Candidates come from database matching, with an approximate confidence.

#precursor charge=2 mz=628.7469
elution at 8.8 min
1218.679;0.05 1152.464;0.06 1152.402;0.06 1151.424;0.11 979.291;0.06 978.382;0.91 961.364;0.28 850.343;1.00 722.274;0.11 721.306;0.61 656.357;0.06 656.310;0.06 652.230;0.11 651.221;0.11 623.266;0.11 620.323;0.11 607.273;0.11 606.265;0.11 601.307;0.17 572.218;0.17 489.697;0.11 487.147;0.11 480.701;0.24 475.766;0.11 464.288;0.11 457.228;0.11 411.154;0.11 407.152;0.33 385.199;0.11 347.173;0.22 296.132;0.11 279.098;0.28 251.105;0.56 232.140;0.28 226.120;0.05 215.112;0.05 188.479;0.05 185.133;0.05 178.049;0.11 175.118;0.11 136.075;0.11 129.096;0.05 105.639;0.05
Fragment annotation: y1 175.12 | y2 232.14 | y3 347.17 | y5 606.27 | y6 721.31 | y7 850.34 | y8 978.38 | y8^2 489.70 | b2 279.10 | b3 407.15 | b5 651.22 | y2-17 215.11 | y8-17 961.36 | y8-18^2 480.70 | a2 251.11 | imm Y 136.08
Best hit: DYQEDMQDGR, probability 99%
Calculated monoisotopic mass: 1255.4775 Da; Backbone bonds with an ion: 7 of 9; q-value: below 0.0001; Order taken from the database: D1-Y2, M6-Q7

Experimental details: Sample details: organism: Schwanniomyces etchellsii; strain: CECT 11406; material: yeast cells. Digestion of the proteins employed trypsin. Instrument used: TripleTOF 6600+.